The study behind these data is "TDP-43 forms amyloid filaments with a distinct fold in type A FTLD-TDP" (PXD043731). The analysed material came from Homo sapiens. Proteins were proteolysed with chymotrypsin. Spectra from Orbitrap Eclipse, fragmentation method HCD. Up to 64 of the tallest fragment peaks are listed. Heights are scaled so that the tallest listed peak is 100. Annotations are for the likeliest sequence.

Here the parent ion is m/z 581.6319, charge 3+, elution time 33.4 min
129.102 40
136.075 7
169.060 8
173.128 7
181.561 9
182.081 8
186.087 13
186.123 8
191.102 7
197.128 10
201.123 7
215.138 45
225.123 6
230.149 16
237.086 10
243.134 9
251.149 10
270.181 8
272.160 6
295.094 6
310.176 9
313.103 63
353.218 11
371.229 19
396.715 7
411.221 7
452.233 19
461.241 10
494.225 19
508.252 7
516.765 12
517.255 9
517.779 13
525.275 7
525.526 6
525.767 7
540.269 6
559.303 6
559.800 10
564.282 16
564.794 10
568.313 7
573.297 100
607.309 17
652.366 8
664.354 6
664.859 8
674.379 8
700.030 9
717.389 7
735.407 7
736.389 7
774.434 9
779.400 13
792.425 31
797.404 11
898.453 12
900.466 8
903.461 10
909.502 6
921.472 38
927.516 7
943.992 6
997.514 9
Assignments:
779.400: y14++
186.087: b2
898.453: y8
797.404: y7
310.176: y2
997.514: y9
664.859: y12++ iso1
169.060: b2-NH3
182.081: y1
411.221: y3
136.075: imm(Y)
664.354: y12++
540.269: y4
Shortlist: {"ANTETTKVTGSLETKY": "fairly high, 90%"}
Formula: C74H123N19O29 | Calculated monoisotopic mass: 1741.8734 Da | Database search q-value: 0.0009 | From protein: Non-selective voltage-gated ion channel VDAC1 (VDAC1, P21796) | Observed mass: 1741.874 Da | Specificity: one end was not made by the enzyme